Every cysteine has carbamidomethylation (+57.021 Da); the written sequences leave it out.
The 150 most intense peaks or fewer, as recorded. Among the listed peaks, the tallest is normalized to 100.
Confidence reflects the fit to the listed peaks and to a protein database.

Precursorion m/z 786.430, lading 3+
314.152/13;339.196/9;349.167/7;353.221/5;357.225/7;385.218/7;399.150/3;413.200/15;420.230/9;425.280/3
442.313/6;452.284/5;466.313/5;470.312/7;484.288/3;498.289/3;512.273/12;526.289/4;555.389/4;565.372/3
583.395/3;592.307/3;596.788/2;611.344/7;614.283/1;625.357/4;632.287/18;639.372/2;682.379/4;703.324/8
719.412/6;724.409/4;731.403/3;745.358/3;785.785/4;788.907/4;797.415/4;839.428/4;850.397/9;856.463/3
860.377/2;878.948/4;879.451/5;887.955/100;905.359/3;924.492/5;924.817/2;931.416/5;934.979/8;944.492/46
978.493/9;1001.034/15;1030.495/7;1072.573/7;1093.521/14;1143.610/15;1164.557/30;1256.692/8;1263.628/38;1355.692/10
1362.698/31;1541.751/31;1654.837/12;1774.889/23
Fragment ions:
399.150: int PDAN(deam)
425.280: int LLPT
452.284: b_5-H2O
512.273: int PTDVV
565.372: b_6-H2O
611.344: int PTDVVV
614.283: y_6-H2O
632.287: y_6
703.324: y_7
788.907: y_15 2+
839.428: y_16 2+
850.397: y_8
878.948: y_17-H2O 2+
879.451: y_17-H2O 2+ iso1
887.955: y_17 2+
944.492: y_18 2+
978.493: y_9
1001.034: y_19 2+
1093.521: y_10
1164.557: y_11
1263.628: y_12
1362.698: y_13
1774.889: y_17
Best match: GVSLLLPTDVVVADKFAPDAN(deam)SK
How sure: 95%
Modifications: deamidation on N21
Formula: C106H173N25O35
Bond coverage: 13 of 22
Observed mass: 2356.268 Da
Order not shown by the fragments: G1-L4, D9-V10, P18-K23

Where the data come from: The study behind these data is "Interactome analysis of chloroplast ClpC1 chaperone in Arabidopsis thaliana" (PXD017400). Species sampled: Arabidopsis thaliana. In vivo substrate trapping of the chloroplast chaperone CLPC1 in Arabidopsis thaliana. Rosette leaf extracts from plants expressing STREPII-tagged CLPC1 wild type or a Walker B trap mutant were affinity purified and analysed by gel-slice LC-MS/MS to find enriched interactors. Sample details: material: rosette leaf, StrepTactin affinity eluate. Digestion protease: trypsin. For these measurements the instrument was Q Exactive.